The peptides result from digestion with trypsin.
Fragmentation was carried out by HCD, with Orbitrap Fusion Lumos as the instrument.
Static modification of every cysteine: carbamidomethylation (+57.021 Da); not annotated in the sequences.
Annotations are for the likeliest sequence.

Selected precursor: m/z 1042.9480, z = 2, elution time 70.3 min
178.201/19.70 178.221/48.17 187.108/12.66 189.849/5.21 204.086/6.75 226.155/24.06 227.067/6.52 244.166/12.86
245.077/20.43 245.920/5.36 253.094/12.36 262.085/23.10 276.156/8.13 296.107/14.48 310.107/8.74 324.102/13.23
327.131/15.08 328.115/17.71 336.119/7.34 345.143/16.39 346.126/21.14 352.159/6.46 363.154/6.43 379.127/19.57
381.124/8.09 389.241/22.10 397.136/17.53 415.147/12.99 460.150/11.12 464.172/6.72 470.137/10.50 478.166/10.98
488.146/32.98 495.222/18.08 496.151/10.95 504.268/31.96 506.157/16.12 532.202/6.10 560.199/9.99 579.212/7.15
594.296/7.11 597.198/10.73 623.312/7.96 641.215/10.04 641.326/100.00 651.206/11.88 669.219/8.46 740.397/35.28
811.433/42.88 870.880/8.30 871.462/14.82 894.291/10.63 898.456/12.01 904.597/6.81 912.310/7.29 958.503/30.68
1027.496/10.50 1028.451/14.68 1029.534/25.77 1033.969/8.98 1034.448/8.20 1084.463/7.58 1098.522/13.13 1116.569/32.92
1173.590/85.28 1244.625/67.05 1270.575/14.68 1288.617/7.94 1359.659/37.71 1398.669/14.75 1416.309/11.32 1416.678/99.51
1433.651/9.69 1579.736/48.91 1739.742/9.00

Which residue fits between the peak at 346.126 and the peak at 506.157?
The residue matching the gap of 160.031 is cysteine (C) with carbamidomethylation, residue mass 160.031.

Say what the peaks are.
276.156 [y2+ +EK], 389.241 [y3+ +L], 504.268 [y4+ +D], 641.326 [y5+ +H], 740.397 [y6+ +V], 811.433 [y7+ +A], 958.503 [y8+ +F], 1029.534 [y9+ +A], 1116.569 [y10+ +S], 1173.590 [y11+ +G], 1244.625 [y12+ +A], 1359.659 [y13+ +D], 1416.678 [y14+ +G], 1579.736 [y15+ +Y], 245.077 [b2+ +ED], 346.126 [b3+ +T], 506.157 [b4+ +C], 669.219 [b5+ +Y], 912.310 [b8+ +GDA], 623.312 [y5-H2O+], 1398.669 [y14-H2O+], 227.067 [b2-H2O+], 328.115 [b3-H2O+], 488.146 [b4-H2O+], 651.206 [b5-H2O+], 894.291 [b8-H2O+], 1034.448 [p-NH3++], 253.094 [internal HD], 262.085 [internal TC], 296.107 [internal CY-CO], 324.102 [internal CY], 336.119 [internal YGD], 381.124 [internal CYG], 495.222 [internal HDLE], 496.151 [internal CYGD]

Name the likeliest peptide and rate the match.
EDTCYGDAGSAFAVHDLEK
Confidence: 99%

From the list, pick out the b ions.
b2, b3, b4, b5 and b8.